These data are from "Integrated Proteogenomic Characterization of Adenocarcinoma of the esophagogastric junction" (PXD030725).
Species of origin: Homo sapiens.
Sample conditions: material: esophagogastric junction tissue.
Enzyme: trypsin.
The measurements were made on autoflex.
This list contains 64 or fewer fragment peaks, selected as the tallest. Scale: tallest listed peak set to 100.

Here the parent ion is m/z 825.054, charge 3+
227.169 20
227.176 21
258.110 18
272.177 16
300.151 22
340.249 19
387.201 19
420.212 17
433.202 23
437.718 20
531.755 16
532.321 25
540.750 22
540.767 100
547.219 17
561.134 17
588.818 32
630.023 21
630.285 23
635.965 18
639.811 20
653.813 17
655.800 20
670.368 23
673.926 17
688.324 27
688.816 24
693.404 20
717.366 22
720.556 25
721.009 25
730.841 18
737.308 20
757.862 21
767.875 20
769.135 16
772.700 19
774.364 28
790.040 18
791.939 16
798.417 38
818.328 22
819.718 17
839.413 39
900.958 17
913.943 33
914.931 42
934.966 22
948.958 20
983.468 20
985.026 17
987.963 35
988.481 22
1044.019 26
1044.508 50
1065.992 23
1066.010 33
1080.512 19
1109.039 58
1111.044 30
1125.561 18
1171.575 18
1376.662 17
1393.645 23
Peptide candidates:
1. EQELFFFHDLSPGSC[Carbamidomethyl]FFLPR, probability 99%
Monoisotopic mass: 2472.1573 Da; Precursor neutral mass: 2472.140 Da
Peak labels:
| m/z | ion |
|---|---|
| 272.177 | y2 |
| 532.321 | y4 |
| 839.413 | y6 |
| 420.212 | y6(2+) |
| 983.468 | y8 |
| 1080.512 | y9 |
| 540.767 | y9(2+) |
| 913.943 | y15(2+) |
| 1044.019 | y17(2+) |
| 258.110 | b2 |
| 653.813 | b10(2+) |
| 1393.645 | b11 |
| 774.364 | b13(2+) |
| 531.755 | y9-H2O(2+) |
| 757.862 | y13-H2O(2+) |
| 630.285 | b5-NH3 |
| 688.324 | b11-H2O(2+) |
| 688.816 | b11-NH3(2+) |